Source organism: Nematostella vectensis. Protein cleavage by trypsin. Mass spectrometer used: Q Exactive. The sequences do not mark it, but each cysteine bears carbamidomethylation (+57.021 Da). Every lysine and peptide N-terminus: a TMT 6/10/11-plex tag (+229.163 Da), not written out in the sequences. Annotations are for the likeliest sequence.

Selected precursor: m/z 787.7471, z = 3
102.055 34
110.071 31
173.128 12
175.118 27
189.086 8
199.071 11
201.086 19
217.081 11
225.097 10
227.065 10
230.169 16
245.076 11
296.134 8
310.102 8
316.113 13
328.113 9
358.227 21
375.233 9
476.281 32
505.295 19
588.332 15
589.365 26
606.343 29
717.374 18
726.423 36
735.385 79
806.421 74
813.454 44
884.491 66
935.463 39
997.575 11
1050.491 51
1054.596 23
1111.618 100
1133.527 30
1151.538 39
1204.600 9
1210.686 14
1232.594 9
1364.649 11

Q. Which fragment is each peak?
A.
175.118 y1 +R
375.233 y3 +SL
476.281 y4 +T
589.365 y5 +I
726.423 y6 +H
813.454 y7 +S
884.491 y8 +A
997.575 y9 +I
1054.596 y10 +G
1111.618 y11 +G
1210.686 y12 +V
358.227 b1 +Q
505.295 b2 +F
606.343 b3 +T
735.385 b4 +E
806.421 b5 +A
935.463 b6 +E
1050.491 b7 +D
1151.538 b8 +T
1364.649 b11 +VGG
588.332 b3-H2O
717.374 b4-H2O
1133.527 b8-H2O
1232.594 b9-H2O
189.086 int. TS
199.071 int. DT-H2O
201.086 int. EA
217.081 int. DT
225.097 int. SH
227.065 int. ED-H2O
245.076 int. ED
296.134 int. ASH
316.113 int. AED
102.055 Imm-E
110.071 Imm-H
230.169 whole tag

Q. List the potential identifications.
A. QFTEAEDTVGGIASHITSLR
Conf.: 99%

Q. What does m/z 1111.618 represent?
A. You are looking at y11 at m/z 1111.618, which corresponds to the last 11 residues (GGIASHITSLR), charge 1+.

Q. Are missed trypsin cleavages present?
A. None were missed.

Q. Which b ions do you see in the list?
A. b1, b2, b3, b4, b5, b6, b7, b8 and b11.